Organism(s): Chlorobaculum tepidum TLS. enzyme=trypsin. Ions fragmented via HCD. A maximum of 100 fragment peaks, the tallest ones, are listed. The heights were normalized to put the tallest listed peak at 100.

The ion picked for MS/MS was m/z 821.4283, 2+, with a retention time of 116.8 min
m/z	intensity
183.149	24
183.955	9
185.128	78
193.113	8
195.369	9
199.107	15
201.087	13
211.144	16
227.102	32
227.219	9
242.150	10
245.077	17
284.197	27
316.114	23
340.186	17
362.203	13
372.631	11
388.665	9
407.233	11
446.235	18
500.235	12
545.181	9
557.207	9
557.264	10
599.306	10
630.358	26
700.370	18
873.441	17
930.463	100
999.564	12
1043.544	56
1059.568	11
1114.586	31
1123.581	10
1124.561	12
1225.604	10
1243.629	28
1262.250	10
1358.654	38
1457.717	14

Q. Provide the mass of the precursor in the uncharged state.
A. Neutral mass: 1640.842 Da; formula: (m/z − 1.00728) × 2.

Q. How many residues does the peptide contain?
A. Length: 16 residues.

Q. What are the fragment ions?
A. b2 = 185.128; int EA = 201.087; int ALG = 242.150; int DE = 245.077; b3 = 284.197; int DEA = 316.114; y4 = 446.235; b6 = 599.306; y6 = 630.358; y8 = 873.441; y9 = 930.463; y10 = 1043.544; y11 = 1114.586; y12 = 1243.629; y13 = 1358.654; y14 = 1457.717

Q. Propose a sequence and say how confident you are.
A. ALVDEALGNEALAAER (99%)

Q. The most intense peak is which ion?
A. m/z 930.463 is due to y9, that is, the last 9 residues (GNEALAAER), charge 1+.

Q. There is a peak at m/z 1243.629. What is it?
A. The m/z 1243.629 peak is y12, meaning the last 12 residues (EALGNEALAAER), charge 1+.